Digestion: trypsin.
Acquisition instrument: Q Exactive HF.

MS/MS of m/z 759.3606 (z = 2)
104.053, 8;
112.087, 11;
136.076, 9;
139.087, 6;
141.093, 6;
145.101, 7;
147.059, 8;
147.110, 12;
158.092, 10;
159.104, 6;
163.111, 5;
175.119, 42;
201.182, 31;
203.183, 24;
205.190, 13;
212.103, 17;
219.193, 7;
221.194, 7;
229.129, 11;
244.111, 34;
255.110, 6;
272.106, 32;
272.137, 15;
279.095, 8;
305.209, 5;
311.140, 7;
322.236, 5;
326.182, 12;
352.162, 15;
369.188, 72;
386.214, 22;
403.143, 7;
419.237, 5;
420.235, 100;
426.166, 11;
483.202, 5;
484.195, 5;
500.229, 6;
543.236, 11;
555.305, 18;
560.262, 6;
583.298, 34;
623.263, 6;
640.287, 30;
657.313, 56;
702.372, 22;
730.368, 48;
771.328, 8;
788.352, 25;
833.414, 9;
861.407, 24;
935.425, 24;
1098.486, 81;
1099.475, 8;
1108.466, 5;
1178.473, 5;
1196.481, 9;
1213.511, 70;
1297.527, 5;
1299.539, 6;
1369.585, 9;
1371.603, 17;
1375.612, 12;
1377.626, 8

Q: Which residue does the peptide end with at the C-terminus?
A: Arginine, written R.

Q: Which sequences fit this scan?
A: (+304.21)-DYFMPC(+71.04)PNR (confidence 0.90)

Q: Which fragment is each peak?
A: 175.119 [y1], 386.214 [y3], 560.262 [y4], 657.313 [y5], 788.352 [y6], 935.425 [y7], 1098.486 [y8], 420.235 [b1], 583.298 [b2], 730.368 [b3], 861.407 [b4], 158.092 [y1-NH3], 272.137 [y2-NH3], 369.188 [y3-NH3], 543.236 [y4-NH3], 640.287 [y5-NH3], 771.328 [y6-NH3], 555.305 [a2], 702.372 [a3], 833.414 [a4], 212.103 [internal PN], 244.111 [internal PC(+71.04)-CO], 272.106 [internal PC(+71.04)], 311.140 [internal YF], 403.143 [internal MPC(+71.04)], 483.202 [internal PC(+71.04)PN], 104.053 [imm. M], 112.087 [imm. R-NH3], 136.076 [imm. Y]

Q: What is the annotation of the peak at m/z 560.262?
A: Ion: y4. m/z: 560.262. Corresponds to the last 4 residues (CPNR), charge 1+.

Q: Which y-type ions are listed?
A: y1, y3, y4, y5, y6, y7 and y8.

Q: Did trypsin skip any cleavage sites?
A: Count: 0.